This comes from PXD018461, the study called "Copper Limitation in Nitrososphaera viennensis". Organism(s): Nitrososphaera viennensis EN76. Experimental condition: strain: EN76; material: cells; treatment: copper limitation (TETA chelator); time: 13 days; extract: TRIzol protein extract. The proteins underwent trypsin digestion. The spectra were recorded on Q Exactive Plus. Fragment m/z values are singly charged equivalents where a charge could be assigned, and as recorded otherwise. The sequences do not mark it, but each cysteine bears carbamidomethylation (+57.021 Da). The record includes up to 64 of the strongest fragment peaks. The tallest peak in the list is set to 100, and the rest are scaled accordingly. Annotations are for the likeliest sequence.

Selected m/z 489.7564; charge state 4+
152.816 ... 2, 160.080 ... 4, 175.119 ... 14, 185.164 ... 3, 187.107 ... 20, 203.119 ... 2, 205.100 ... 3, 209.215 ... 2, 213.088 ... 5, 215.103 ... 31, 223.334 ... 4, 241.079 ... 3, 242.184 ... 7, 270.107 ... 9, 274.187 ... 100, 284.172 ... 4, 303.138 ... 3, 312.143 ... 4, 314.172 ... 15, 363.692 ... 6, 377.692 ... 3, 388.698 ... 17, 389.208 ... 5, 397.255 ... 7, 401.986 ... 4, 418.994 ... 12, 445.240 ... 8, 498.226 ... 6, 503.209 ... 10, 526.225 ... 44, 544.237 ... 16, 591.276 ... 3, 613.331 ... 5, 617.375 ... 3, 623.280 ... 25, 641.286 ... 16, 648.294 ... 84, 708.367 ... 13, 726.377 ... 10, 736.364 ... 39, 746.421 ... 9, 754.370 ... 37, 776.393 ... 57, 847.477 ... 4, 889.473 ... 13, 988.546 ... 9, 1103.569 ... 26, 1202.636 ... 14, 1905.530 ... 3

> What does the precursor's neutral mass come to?
Taking the proton mass 1.00728 off the m/z and then multiplying by 4 gives 1954.996 Da.

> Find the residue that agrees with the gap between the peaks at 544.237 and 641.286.
The step is 97.049; proline (P) has residue mass 97.053 and matches it.

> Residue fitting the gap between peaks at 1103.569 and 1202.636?
With a residue mass of 99.068, valine (V) matches the gap of 99.067.

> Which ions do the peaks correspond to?
y1 +R: 175.119
y2 +V: 274.187
y5 +SDD: 591.276
y6 +G: 648.294
y7 +K: 776.393
y7(2+): 388.698
y8 +I: 889.473
y8(2+): 445.240
y9 +V: 988.546
y10 +D: 1103.569
y11 +V: 1202.636
b4: 544.237
b5 +P: 641.286
b6 +L: 754.370
b6(2+): 377.692
b2-18: 241.079
b4-18: 526.225
b5-18: 623.280
b5-18(2+): 312.143
b6-18: 736.364
a6: 726.377
int. VD-28: 187.107
int. VD: 215.103
int. IK: 242.184
int. VDV: 314.172

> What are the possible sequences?
EEREPLVDVIKGSDDVR
Match confidence: 0.99
Could also be: nothing close

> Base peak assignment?
Peak m/z 274.187 -> y2: the last 2 residues (VR), charge 1+.

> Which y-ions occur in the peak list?
y1, y2, y5, y6, y7, y8, y9, y10 and y11.

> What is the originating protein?
Heat shock protein Hsp20 (hsp20-4, A0A060HNB5), residues 101 to 117.

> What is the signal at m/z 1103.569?
At m/z 1103.569: y10, corresponding to the last 10 residues (DVIKGSDDVR), charge 1+.